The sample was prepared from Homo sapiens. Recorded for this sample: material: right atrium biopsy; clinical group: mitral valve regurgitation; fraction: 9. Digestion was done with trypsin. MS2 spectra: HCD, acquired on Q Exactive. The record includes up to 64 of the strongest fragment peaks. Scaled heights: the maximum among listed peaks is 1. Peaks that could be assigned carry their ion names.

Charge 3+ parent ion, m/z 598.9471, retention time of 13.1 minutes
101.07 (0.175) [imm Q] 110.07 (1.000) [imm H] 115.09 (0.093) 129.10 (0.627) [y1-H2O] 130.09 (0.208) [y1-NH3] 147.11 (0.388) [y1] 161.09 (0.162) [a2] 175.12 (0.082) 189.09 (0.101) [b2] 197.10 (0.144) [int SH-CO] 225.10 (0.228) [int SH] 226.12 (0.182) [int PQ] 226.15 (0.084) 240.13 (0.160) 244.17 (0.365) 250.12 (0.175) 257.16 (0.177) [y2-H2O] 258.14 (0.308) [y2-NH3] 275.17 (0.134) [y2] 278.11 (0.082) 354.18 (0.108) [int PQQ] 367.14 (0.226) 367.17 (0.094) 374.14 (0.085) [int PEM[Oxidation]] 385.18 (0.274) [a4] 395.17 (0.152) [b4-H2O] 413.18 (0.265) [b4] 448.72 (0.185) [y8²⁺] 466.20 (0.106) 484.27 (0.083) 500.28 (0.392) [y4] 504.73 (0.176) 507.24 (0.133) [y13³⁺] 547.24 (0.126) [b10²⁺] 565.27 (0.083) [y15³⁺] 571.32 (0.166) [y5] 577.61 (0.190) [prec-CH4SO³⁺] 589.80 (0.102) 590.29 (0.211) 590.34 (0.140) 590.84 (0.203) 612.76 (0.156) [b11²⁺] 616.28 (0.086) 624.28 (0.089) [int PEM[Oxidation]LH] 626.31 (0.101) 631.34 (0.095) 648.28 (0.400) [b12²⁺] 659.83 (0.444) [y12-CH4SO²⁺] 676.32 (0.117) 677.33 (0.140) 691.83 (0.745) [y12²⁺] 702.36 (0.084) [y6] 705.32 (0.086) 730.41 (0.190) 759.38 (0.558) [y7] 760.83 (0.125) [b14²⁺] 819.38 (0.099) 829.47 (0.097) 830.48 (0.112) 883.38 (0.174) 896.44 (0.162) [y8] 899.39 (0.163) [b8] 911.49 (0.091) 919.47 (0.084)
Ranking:
* TSSHPEM[Oxidation]LHGMAPQQK (99%)
Mass error: +0.3 ppm
Matched intensity: 70%
Bonds covered: 11 of 15
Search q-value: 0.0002
Protein's organism: Homo sapiens
Observed mass: 1793.819 Da
Order not fixed by the main ion series: P5-L8, P13-Q14
Further peaks fit a co-eluting peptide: DNHVVAAGGVEK [z=2] - 367.14 is b3; 466.20 is b4; 631.34 is y7; 730.41 is y8; 829.47 is y9